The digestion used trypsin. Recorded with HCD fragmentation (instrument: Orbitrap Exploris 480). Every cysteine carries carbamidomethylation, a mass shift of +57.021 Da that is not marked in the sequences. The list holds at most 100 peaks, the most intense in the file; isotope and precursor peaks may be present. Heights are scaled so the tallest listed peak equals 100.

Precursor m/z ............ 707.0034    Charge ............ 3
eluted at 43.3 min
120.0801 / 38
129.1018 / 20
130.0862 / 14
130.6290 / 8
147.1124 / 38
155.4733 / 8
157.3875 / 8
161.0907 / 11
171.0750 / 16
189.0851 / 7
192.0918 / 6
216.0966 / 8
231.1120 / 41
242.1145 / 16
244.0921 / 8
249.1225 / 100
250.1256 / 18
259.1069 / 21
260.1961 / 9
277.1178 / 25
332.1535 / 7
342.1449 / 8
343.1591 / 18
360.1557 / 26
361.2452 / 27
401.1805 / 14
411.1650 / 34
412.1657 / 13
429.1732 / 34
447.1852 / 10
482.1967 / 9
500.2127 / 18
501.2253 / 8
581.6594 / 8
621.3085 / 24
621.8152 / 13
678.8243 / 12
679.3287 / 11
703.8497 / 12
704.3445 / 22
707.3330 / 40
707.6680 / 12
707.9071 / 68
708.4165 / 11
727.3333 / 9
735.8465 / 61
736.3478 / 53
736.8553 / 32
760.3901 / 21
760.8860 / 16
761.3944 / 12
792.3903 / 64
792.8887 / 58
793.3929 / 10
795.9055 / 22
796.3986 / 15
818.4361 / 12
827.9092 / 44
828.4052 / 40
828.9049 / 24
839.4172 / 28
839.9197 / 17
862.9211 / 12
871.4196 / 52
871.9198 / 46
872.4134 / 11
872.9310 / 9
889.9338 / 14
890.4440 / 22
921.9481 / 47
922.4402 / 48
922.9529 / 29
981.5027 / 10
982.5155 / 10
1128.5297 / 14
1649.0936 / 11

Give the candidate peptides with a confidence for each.
EFTSALNDLM[+15.9949]YGREDTLK, confident, 99%

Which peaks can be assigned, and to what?
y1 = 147.11; y2 = 260.20; y3 = 361.25; y7 = 818.44; y8 = 981.50; y9 = 1128.53; y10^2 = 621.31; y11^2 = 678.82; y12^2 = 735.85; y13^2 = 792.39; y14^2 = 827.91; y15^2 = 871.42; y16^2 = 921.95; b2 = 277.12; y1-18 = 129.10; y1-17 = 130.09; y12-64^2 = 703.85; y12-17^2 = 727.33; y13-64^2 = 760.39; y14-64^2 = 795.91; b2-18 = 259.11; b3-18 = 360.16; b4-18 = 447.19; a2 = 249.12; int(TS-28) = 161.09; int(TS-18) = 171.08; int(TS) = 189.09; int(LND) = 343.16; int(RED) = 401.18; immonium F = 120.08; a2+i = 250.13; y10^2+i = 621.82; y11^2+i = 679.33; y12^2+i = 736.35; y12^2+2i = 736.86; y13-64^2+i = 760.89; y13-64^2+2i = 761.39; y13^2+i = 792.89; y13^2+2i = 793.39; y14^2+i = 828.41; y14^2+2i = 828.90; y15^2+i = 871.92

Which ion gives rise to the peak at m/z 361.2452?
m/z: 361.2452 | Ion: y3 | Description: the last 3 residues (TLK), charge 1+

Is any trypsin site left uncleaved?
1 missed: after R13.

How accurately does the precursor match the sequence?
The theoretical value, m/z 707.0053, yields a relative error of -2.6 ppm.

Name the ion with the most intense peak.
m/z 249.1225 = a2; the first 2 residues (EF), charge 1+, minus CO.